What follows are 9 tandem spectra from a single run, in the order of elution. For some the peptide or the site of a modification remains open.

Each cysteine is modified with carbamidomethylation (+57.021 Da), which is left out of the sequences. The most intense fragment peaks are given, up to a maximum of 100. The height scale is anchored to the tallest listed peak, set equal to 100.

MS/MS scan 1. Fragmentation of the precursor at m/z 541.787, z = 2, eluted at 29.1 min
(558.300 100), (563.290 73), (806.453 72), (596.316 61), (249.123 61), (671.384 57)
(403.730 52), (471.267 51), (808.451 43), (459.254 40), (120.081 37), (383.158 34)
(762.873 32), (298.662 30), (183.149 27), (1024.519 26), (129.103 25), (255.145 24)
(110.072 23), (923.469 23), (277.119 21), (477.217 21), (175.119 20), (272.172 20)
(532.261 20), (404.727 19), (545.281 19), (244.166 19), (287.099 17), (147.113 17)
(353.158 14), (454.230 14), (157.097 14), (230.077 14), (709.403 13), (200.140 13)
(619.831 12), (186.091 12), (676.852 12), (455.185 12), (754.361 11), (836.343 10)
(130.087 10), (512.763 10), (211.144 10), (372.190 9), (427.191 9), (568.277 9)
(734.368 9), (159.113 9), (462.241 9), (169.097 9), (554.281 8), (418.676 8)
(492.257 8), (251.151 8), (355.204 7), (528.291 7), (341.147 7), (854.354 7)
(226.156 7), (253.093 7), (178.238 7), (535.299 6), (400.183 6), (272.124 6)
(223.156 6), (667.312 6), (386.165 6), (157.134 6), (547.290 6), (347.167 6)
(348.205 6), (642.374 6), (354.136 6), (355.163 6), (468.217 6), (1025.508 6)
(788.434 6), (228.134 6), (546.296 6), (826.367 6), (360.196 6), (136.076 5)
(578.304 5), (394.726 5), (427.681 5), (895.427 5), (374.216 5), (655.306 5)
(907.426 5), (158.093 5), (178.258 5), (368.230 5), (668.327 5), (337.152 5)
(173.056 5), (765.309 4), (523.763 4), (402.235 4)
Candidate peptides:
1. FEPIHGSAPK (99%)
Peak identities: 110.07 immonium H, 120.08 immonium F, 129.10 y1-18, 130.09 y1-17, 147.11 y1, 226.16 y2-18, 244.17 y2, 249.12 a2, 277.12 b2, 298.66 y6(2+), 348.21 int(PIH), 353.16 int(HGSA), 355.20 y7(2+), 394.73 y8-18(2+), 402.24 y4, 403.73 y8(2+), 459.25 y5, 492.26 int(PIHGS), 563.29 int(PIHGSA), 578.30 y6-18, 596.32 y6, 709.40 y7, 806.45 y8

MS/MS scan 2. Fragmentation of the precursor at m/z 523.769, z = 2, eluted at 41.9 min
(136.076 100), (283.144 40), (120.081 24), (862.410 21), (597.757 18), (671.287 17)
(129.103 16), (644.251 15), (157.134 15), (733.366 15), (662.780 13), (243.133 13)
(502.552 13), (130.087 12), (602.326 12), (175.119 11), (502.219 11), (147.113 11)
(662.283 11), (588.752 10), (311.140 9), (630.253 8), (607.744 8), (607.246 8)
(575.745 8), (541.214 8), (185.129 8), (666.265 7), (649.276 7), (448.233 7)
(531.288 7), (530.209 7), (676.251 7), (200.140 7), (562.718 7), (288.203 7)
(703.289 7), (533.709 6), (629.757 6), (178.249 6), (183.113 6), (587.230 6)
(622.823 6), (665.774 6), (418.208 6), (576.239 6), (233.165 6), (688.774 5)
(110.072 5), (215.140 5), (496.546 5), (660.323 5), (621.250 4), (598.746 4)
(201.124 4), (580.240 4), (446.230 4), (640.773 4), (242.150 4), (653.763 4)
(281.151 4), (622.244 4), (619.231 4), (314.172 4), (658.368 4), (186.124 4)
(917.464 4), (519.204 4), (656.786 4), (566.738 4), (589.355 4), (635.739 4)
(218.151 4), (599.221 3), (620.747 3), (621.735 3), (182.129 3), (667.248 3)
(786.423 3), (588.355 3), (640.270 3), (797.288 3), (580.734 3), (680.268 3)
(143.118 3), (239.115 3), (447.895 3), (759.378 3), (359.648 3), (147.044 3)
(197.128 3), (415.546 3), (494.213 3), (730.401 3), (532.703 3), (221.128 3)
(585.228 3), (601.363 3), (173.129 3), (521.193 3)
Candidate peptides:
1. ALEMALQDR (85%)
Peak identities: 157.13 a2, 175.12 y1, 185.13 b2, 314.17 b3, 418.21 y3, 531.29 y4, 602.33 y5, 733.37 y6, 862.41 y7

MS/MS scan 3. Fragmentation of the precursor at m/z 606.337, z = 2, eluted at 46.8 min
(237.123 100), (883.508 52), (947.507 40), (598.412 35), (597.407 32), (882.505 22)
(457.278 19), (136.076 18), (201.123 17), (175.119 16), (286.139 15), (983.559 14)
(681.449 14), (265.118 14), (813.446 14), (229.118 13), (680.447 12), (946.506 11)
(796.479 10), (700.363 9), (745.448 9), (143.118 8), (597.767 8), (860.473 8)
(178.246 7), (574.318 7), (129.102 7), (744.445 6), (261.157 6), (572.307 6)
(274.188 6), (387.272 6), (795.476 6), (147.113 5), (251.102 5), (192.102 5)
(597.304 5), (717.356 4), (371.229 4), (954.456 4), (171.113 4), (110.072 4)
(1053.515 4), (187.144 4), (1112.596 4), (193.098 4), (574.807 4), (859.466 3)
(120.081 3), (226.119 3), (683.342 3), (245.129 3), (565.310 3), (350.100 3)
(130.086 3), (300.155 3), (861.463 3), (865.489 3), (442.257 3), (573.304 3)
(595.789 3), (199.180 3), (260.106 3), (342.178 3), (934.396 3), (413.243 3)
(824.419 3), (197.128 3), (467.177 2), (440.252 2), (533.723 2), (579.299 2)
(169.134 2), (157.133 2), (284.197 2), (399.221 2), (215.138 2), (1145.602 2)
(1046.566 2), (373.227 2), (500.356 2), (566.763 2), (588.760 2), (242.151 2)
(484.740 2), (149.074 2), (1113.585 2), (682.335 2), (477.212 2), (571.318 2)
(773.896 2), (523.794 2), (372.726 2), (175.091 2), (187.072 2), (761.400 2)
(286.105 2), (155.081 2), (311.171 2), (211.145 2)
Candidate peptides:
1. VEGLLQN[+0.9840]PVNK (95%)
2. VEGLLQ[+0.9840]NPVNK (5%)
Too few site-determining ions to place the modification firmly.
Peak identities under the best match: 129.10 y1-18, 130.09 y1-17, 147.11 y1, 201.12 a2, 229.12 b2, 261.16 y2, 286.14 b3, 371.23 a4, 399.22 b4, 440.25 y4-17, 457.28 y4, 572.31 y5, 683.34 y6-17, 700.36 y6, 813.45 y7, 983.56 y9, 1112.60 y10

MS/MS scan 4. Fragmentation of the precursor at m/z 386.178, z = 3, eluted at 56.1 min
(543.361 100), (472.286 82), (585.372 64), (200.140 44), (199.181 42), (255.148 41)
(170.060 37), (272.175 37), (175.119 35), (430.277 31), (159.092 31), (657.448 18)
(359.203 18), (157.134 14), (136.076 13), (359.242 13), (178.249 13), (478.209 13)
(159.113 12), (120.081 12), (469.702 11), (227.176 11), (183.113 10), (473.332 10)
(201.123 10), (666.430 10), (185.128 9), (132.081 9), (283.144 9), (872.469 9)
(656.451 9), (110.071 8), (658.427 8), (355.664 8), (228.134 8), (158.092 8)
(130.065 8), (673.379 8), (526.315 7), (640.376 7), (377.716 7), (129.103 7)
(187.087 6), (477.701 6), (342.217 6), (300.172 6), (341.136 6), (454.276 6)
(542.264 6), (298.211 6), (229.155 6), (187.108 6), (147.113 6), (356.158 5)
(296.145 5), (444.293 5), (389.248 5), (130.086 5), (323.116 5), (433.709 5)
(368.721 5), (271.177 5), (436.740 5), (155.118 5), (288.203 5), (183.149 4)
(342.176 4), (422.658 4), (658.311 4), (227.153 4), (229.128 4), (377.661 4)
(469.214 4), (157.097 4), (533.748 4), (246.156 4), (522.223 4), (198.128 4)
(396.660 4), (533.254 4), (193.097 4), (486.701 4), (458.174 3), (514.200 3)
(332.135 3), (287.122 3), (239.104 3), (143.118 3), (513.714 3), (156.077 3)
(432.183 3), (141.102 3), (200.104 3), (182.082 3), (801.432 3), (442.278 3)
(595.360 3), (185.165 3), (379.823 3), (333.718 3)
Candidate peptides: no peptide assigned

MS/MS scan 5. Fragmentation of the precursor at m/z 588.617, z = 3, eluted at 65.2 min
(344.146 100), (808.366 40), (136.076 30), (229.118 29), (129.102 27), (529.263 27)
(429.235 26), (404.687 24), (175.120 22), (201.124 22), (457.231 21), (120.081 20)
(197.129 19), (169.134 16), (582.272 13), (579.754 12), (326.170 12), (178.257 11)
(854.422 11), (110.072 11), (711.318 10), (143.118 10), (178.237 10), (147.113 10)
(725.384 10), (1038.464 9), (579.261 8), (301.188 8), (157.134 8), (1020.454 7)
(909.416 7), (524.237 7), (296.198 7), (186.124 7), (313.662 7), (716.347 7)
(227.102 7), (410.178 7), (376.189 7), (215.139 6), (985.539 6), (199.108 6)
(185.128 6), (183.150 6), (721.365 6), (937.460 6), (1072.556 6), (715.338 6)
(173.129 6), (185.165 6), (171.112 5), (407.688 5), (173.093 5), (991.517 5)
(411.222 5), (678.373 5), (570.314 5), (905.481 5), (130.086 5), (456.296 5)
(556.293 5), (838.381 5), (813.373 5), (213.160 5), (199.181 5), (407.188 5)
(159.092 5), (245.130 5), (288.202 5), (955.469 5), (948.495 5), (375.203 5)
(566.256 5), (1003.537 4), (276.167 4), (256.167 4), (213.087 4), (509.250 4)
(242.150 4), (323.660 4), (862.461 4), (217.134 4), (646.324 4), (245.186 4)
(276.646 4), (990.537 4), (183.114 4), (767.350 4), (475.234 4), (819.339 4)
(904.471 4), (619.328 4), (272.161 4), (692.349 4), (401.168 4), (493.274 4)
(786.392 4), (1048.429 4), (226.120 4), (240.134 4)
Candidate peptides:
1. KEN[+0.9840]GVPVETPEEMFR via the M+1 peak (85%)
Peak identities: 120.08 immonium F, 175.12 y1, 240.13 b2-18, 296.20 int(VPV), 313.66 b6(2+), 326.17 int(PVE), 401.17 int(EN[+0.9840]GV), 404.69 y6(2+), 529.26 b5, 582.27 y4, 711.32 y5, 725.38 b7, 808.37 y6, 854.42 b8, 909.42 y7, 937.46 b9-18, 955.47 b9, 1020.45 y8-18, 1038.46 y8

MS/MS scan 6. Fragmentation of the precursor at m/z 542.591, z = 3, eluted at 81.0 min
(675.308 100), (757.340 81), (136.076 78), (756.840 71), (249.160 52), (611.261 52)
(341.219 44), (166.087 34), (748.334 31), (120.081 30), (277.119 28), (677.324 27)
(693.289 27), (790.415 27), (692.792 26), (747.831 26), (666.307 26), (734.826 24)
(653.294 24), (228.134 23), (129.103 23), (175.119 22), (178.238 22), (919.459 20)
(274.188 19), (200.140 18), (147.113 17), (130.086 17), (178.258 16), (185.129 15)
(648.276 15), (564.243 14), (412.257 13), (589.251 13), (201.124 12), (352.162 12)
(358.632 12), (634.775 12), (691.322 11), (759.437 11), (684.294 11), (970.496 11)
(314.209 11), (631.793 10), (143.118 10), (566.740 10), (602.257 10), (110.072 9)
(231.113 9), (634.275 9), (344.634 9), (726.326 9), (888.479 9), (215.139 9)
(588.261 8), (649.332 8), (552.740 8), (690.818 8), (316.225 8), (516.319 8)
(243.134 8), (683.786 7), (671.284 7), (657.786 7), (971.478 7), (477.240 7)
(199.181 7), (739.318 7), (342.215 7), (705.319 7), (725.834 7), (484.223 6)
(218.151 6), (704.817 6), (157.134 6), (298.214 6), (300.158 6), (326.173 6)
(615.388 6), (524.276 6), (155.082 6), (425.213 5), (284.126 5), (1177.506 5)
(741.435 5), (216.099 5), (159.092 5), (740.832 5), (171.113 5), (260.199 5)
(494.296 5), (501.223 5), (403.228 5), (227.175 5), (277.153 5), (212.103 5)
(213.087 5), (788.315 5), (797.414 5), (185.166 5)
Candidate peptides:
1. LYSGQEITAMYLAK with a calcium ion in place of two protons (+37.947 Da); the site is not settled (90%)
Peak identities: 129.10 y1-18, 130.09 y1-17, 136.08 immonium Y, 147.11 y1, 200.14 y2-18, 201.12 y2-17, 218.15 y2, 249.16 a2, 277.15 b2, 314.21 y3-17, 494.30 y4, 631.79 y11(2+), 666.31 y12-18(2+), 675.31 y12(2+), 747.83 y13-18(2+), 748.33 y13-17(2+), 756.84 y13(2+), 757.34 y13(2+) isotope, 797.41 y7

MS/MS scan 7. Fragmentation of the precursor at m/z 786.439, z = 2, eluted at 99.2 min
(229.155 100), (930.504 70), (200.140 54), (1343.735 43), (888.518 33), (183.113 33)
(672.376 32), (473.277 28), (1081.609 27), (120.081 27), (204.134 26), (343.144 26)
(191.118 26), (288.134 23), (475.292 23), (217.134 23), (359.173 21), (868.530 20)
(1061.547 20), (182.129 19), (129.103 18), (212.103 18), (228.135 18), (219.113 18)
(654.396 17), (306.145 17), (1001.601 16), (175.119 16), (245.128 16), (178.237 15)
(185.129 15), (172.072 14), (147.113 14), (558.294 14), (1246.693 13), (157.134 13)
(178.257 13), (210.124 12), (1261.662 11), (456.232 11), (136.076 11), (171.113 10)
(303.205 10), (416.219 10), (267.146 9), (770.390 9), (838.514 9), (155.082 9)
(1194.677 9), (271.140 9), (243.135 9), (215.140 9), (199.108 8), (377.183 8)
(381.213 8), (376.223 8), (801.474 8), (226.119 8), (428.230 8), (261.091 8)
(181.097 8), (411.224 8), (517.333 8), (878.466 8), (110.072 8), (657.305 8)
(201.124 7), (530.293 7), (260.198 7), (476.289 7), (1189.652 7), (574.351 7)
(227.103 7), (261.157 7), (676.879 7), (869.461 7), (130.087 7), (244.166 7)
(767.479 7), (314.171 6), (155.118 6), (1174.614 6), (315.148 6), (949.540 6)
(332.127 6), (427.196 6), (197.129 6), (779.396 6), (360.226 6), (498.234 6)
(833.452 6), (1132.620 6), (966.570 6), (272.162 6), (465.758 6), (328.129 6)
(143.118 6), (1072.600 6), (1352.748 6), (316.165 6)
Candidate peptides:
1. AFSAIDQAIHTLVGK via the M+1 peak (99%)
Peak identities: 110.07 immonium H, 120.08 immonium F, 129.10 y1-18, 130.09 y1-17, 147.11 y1, 191.12 a2, 204.13 y2, 219.11 b2, 272.16 int(SAI), 288.13 b3-18, 303.21 y3, 306.15 b3, 359.17 b4-18, 377.18 b4, 517.33 y5, 654.40 y6, 676.88 y13(2+), 767.48 y7, 838.51 y8, 949.54 y9-17, 966.57 y9, 1081.61 y10, 1194.68 y11, 1352.75 y13

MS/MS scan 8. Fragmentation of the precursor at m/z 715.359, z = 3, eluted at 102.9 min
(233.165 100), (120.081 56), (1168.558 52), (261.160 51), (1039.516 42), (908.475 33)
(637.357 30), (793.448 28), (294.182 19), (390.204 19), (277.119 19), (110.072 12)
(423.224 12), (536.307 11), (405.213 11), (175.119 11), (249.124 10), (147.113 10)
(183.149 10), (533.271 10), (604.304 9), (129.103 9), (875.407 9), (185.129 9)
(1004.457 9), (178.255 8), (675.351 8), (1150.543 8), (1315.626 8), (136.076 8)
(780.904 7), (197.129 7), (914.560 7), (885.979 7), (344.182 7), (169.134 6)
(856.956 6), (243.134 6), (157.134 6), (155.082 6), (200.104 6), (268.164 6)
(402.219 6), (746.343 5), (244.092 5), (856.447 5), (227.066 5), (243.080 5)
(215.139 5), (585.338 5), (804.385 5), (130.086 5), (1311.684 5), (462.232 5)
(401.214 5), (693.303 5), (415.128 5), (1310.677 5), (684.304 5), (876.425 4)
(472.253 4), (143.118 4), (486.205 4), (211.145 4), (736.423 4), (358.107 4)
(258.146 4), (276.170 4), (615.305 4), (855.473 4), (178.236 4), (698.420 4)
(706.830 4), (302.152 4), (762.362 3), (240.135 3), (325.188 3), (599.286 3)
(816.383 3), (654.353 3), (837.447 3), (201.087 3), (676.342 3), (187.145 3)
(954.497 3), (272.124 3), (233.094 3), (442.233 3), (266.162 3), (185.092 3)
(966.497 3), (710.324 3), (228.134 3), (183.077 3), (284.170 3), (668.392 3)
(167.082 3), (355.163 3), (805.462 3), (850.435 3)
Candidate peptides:
1. AQLELLEDQVEAEAAATADR via the M+1 peak (90%)
Peak identities: 175.12 y1, 183.08 b2-17, 200.10 b2, 442.23 b4, 462.23 y4, 533.27 y5, 604.30 y6, 668.39 b6, 675.35 y7, 804.39 y8, 875.41 y9, 1004.46 y10

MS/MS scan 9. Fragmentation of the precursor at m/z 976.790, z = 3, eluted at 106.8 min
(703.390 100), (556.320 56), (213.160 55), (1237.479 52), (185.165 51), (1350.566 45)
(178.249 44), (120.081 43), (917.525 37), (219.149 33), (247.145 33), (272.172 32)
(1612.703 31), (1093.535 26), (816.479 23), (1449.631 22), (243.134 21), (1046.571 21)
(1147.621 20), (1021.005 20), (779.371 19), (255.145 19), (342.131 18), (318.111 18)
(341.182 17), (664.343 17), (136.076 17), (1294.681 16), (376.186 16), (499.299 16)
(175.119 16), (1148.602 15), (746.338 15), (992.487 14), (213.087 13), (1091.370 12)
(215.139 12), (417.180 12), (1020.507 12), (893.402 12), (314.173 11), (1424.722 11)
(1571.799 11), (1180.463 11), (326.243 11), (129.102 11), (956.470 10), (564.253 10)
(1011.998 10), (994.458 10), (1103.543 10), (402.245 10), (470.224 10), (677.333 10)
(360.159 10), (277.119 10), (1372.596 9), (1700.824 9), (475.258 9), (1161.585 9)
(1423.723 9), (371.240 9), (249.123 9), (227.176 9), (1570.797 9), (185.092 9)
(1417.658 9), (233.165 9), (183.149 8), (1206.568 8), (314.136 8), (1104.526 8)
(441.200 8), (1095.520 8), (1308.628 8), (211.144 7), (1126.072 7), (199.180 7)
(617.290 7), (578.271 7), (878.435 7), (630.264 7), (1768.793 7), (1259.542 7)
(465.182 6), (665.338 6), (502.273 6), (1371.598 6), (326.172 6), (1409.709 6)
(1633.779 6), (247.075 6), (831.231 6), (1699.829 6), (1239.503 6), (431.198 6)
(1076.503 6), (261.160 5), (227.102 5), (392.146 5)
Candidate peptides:
1. DPEVDAFM[+15.9949]HEALFTTLTNVDFDLNR via the M+2 peak (45%)
2. DPEVDSFMHEALFTTLTNVDFDLNR via the M+2 peak (45%)
The fragments do not clearly separate these candidates.
Peak identities under the best match: 120.08 immonium F, 175.12 y1, 185.09 a2, 213.09 b2, 314.14 a3, 342.13 b3, 402.25 y3, 441.20 b4, 664.34 y5, 779.37 y6, 878.44 y7, 992.49 y8, 1076.50 y9-17, 1093.54 y9, 1371.60 b12, 1372.60 b12 isotope

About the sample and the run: The biological material was derived from Moorella thermoacetica ATCC 39073. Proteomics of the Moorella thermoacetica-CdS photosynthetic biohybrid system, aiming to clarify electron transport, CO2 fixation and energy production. The proteins had been digested by trypsin. The instrument in this experiment was Orbitrap Fusion Lumos; ions were fragmented by HCD.